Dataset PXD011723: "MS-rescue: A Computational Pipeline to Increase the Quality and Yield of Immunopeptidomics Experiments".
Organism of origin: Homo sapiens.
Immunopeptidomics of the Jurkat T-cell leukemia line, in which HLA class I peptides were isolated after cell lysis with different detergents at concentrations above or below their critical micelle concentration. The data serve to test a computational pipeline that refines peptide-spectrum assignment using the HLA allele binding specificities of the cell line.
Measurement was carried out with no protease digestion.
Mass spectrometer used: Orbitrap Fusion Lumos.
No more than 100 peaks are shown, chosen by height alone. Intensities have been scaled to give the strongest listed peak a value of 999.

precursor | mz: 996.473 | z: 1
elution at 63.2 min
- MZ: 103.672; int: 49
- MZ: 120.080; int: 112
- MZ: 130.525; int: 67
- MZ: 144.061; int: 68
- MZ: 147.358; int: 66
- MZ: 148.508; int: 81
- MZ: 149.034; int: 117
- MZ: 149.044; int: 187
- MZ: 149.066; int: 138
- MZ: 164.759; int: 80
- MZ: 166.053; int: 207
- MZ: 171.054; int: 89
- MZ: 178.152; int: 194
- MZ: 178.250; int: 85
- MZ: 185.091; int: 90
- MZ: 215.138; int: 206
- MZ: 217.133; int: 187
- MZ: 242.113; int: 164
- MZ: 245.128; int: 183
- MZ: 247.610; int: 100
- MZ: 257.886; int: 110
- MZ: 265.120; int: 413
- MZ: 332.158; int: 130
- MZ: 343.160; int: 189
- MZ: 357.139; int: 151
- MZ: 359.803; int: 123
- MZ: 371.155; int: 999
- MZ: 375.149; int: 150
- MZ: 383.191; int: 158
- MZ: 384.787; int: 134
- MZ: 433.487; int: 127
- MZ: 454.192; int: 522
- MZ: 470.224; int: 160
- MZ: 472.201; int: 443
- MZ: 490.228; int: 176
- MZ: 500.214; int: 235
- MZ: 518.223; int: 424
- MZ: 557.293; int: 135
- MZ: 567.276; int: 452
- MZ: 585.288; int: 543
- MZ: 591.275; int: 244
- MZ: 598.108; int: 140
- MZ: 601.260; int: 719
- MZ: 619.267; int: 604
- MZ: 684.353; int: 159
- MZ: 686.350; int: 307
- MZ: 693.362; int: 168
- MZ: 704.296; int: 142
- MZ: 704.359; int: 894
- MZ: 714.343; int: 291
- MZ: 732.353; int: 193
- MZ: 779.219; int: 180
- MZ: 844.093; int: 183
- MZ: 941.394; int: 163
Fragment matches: [(166.053, "y1 +M(+15.99)"), (265.120, "y2 +V"), (245.128, "b2 +FP"), (332.158, "b3 +S"), (518.223, "b5 +GE"), (619.267, "b6 +T"), (732.353, "b7 +I"), (500.214, "b5-H2O"), (601.260, "b6-H2O"), (714.343, "b7-H2O"), (217.133, "a2"), (490.228, "a5"), (591.275, "a6"), (704.359, "a7"), (242.113, "PSG internal"), (371.155, "PSGE internal"), (375.149, "SGET internal"), (472.201, "PSGET internal"), (585.288, "PSGETI internal"), (120.080, "Imm-F")]
Match: FPSGETIVM(+15.99) (0.99)
Monoisotopic mass: 995.4634 Da
Cleavages seen: 6 of 8
Protein match: SEC23-interacting protein (SEC23IP, Q9Y6Y8)
Measured neutral mass: 995.466 Da
Residues whose order the peaks leave open: F1-P2, G4-E5